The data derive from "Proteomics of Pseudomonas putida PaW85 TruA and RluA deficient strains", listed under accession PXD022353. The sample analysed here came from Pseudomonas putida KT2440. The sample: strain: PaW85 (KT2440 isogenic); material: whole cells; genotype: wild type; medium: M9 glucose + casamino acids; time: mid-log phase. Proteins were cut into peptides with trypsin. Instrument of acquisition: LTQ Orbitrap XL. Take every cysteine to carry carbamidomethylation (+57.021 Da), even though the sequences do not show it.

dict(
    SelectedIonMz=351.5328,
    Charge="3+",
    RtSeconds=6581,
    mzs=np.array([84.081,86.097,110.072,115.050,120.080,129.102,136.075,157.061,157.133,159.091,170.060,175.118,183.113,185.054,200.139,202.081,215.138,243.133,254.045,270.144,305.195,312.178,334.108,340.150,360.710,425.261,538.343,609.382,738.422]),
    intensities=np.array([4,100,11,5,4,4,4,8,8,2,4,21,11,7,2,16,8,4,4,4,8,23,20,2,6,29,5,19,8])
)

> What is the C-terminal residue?
R, arginine.

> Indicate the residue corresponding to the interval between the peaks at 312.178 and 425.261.
Difference 113.083, in line with leucine or isoleucine (L/I) (residue mass 113.084).

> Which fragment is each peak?
175.118 y1+ +R, 312.178 y2+ +H, 425.261 y3+ +I, 538.343 y4+ +L, 609.382 y5+ +A, 305.195 y5++, 738.422 y6+ +E, 202.081 b2+ +SN, 360.710 y6-H2O++, 185.054 b2-NH3+, 215.138 int. LE-CO, 243.133 int. LE, 86.097 imm. L/I, 110.072 imm. H

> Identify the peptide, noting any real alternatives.
  SNLEALIHR	0.85
  SNLEALLHR	0.15

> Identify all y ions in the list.
y1, y2, y3, y4, y5 and y6.

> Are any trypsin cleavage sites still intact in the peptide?
None present.

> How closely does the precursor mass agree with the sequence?
Error in ppm: -0.8 (calculated m/z 351.5331).

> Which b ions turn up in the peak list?
b2.